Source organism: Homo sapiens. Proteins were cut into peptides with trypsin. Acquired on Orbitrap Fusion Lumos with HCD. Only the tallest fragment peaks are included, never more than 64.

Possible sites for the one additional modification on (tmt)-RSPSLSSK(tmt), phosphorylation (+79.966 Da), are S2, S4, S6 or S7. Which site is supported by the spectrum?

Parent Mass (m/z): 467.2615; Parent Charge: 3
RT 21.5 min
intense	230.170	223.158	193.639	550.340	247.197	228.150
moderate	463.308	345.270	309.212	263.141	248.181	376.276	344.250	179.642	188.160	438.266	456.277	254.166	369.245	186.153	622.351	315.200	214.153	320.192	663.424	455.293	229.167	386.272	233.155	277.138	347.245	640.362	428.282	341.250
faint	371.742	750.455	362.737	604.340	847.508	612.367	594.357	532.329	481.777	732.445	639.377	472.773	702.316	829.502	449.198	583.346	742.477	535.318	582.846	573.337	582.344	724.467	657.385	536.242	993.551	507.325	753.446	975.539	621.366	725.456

Placement on S2 fits b2^2 at 277.138, y5 at 750.455 and y6 at 847.508; placement on S4 does not. Putting the modification on S2 matches b2^2 at 277.138, y3 at 550.340 and y4 at 663.424; putting it on S6 does not. Localization to S2 is in line with y2 at 463.308, y3 at 550.340 and y4 at 663.424; localization to S7 is not. The modified residue is S2: (tmt)-RS(ph)PSLSSK(tmt).

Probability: 99%
Interpreted peaks: 376.276 y1, 463.308 y2, 550.340 y3, 663.424 y4, 750.455 y5, 847.508 y6, 386.272 b1, 193.639 b1^2, 277.138 b2^2, 532.329 y3-H2O, 732.445 y5-H2O, 829.502 y6-H2O, 455.293 b2-H3PO4, 536.242 b2-NH3, 228.150 b2-H3PO4^2, 639.377 b4-H3PO4, 320.192 b4-H3PO4^2, 230.170 cleaved tag